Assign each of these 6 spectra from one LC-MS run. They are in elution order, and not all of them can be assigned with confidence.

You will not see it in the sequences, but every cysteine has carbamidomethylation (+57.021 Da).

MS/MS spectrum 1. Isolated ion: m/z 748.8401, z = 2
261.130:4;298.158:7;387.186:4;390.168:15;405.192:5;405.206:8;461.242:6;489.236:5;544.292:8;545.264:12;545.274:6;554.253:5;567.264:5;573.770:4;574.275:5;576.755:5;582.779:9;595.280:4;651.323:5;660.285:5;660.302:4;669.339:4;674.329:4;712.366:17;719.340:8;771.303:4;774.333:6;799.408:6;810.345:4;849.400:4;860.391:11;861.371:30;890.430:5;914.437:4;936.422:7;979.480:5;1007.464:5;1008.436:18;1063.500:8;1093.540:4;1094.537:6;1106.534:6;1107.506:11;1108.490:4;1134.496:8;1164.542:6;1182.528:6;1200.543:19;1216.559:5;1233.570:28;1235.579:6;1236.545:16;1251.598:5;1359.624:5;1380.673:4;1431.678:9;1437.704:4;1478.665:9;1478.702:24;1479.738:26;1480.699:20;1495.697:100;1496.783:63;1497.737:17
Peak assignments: {"y5": 545.264, "y6 +D": 660.302, "y7 +N": 774.333, "y8 +S": 861.371, "y9 +F": 1008.436, "y10 +V": 1107.506, "y10++": 554.253, "y11 +E": 1236.545, "b2 +M(+15.99)I": 261.130, "b3 +E": 390.168, "b4 +V": 489.236, "a4": 461.242}
Proposed peptide: M(+15.99)IEVFSNDPAN(+0.98)SR, 75%; M(+15.99)IEVFSN(+0.98)DPANSR, 5%

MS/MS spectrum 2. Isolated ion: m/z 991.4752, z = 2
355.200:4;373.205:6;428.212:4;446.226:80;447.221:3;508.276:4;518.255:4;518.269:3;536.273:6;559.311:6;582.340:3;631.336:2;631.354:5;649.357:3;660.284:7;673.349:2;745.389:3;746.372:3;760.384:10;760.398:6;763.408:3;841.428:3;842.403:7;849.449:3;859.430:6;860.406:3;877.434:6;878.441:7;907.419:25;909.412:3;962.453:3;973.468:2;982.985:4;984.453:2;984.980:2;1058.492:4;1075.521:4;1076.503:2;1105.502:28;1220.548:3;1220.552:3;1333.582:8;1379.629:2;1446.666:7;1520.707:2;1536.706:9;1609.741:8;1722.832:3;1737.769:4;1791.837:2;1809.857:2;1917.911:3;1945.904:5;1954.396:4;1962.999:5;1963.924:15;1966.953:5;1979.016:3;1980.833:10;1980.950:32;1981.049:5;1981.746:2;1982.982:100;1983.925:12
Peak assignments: none
Proposed peptide: no reliable match

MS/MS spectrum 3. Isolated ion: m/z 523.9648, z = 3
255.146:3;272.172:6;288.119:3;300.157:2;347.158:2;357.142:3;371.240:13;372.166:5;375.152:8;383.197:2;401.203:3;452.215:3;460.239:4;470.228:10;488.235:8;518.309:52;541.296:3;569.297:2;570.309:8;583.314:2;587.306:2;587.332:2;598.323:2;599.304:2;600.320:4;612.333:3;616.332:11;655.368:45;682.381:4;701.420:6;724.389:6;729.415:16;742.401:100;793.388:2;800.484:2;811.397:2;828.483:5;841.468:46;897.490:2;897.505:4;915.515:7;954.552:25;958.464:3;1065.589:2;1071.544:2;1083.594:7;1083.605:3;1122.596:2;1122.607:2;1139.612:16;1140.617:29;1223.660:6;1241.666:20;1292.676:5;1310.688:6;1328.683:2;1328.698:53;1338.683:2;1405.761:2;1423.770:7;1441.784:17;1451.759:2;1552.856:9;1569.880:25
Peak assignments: {"y2 +PR": 272.172, "y3 +V": 371.240, "y4 +F": 518.309, "y5 +H": 655.368, "y6 +S": 742.401, "y7 +V": 841.468, "y8 +L": 954.552, "y9 +E": 1083.594, "y10 +G": 1140.617, "y11 +T": 1241.666, "y12 +S": 1328.698, "y13 +L": 1441.784, "b6": 616.332, "b7 +L": 729.415, "b8 +V": 828.483, "b9 +S": 915.515, "b11++ +HF": 600.320, "y2-NH3": 255.146, "y6-H2O": 724.389, "y9-H2O": 1065.589, "y10-H2O": 1122.607, "y11-H2O": 1223.660, "y11-H2O++": 612.333, "y12-H2O": 1310.688, "y13-H2O": 1423.770, "b6-H2O": 598.323, "b6-NH3": 599.304, "b6-NH3++": 300.157, "b9-H2O": 897.505, "a7": 701.420, "a8": 800.484, "prec": 1569.880, "internal TGE": 288.119, "internal SHF": 372.166, "internal STGE": 375.152, "internal TGEL": 401.203}
Proposed peptide: KLSTGELVSHFVPR, 99%
Mods: none
Protein: Uncharacterized protein (D1632_05035, A0A3M7LFH3)
Termini: one end was not made by the enzyme

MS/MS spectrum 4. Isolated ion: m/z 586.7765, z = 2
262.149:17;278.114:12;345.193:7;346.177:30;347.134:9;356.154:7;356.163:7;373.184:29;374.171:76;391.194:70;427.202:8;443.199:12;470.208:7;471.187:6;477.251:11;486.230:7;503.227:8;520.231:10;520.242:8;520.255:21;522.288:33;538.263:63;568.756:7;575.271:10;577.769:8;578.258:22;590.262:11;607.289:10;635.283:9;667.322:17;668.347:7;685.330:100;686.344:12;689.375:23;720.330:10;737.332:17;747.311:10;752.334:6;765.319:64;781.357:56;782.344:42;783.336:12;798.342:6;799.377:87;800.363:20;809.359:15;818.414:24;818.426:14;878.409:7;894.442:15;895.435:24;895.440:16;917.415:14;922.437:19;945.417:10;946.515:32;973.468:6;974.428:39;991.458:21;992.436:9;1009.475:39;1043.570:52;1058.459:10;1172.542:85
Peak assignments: {"y2 +SR": 262.149, "y4 +FE": 538.263, "y5 +F": 685.330, "y7 +IN(-17.03)": 895.435, "y8 +N": 1009.475, "b2 +YN": 278.114, "b3 +I": 391.194, "b5 +N(-17.03)F": 635.283, "b6 +F": 782.344, "y4-H2O": 520.255, "y5-H2O": 667.322, "y7-NH3": 878.409, "y8-H2O": 991.458, "b3-H2O": 373.184, "b3-NH3": 374.171, "b4-H2O": 470.208, "b4-NH3": 471.187, "b6-NH3": 765.319, "a5": 607.289, "prec-H2O++": 577.769, "prec-NH3++": 578.258, "prec": 1172.542}
Proposed peptide: YNIN(-17.03)FFESR, 70%

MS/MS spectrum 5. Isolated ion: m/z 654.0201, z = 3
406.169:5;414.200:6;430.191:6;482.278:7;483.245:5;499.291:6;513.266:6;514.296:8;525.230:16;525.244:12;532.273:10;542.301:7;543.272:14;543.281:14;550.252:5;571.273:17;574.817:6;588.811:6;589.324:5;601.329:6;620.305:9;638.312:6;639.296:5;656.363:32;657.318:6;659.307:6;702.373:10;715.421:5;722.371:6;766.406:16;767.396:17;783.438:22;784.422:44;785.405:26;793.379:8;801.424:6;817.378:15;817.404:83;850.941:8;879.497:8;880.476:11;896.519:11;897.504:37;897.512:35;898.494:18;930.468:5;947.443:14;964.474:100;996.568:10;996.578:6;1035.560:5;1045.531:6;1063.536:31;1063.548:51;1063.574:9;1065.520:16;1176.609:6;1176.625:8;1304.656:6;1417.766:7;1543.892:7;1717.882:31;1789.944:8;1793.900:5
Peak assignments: {"y5": 543.281, "y6 +L": 656.363, "y7 +Q": 784.422, "y8 +I": 897.504, "y9 +V": 996.568, "b5": 514.296, "b6 +S": 601.329, "b7 +T": 702.373, "b8 +D": 817.404, "b9 +F": 964.474, "b10 +V": 1063.536, "b10++": 532.273, "b11 +I": 1176.625, "b11++": 588.811, "b13 +QL": 1417.766, "b16++ +DN(-17.03)A": 850.941, "y7-H2O": 766.406, "y7-NH3": 767.396, "y8-H2O": 879.497, "y8-NH3": 880.476, "b9-NH3": 947.443, "b10-H2O": 1045.531}
Proposed peptide: KAVNTSTDFVIQLDN(-17.03)AIK, 70%

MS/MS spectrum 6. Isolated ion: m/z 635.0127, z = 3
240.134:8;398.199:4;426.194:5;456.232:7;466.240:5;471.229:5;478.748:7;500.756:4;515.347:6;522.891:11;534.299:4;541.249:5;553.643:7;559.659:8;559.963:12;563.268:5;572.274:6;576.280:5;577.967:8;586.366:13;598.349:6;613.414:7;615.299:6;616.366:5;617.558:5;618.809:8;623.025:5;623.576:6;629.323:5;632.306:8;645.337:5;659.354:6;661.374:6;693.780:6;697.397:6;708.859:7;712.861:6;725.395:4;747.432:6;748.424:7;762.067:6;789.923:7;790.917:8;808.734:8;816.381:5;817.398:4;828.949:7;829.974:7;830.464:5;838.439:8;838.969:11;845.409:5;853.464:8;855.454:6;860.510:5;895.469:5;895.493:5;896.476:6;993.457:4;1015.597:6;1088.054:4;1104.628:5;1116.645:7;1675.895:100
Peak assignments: {"y7": 747.432, "y8 +L": 860.510, "y12++": 661.374, "y13++ +Q": 725.395, "y14++ +Q(+0.98)": 789.923, "y15 +P": 1675.895, "y15++": 838.439, "y16++ +N": 895.469, "y6-NH3": 659.354}
Proposed peptide: LNPQ(+0.98)QAFDKLASTIDLK, 65%; LNPQQ(+0.98)AFDKLASTIDLK, 20%

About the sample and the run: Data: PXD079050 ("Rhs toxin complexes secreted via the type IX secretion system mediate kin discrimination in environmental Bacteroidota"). The sample was sourced from Chryseobacterium nematophagum. Recorded for this sample: material: culture supernatant (secreted proteins); genotype: wild type; time: overnight culture; extract: TCA precipitation. Proteins were proteolysed with trypsin. These spectra were measured on timsTOF HT.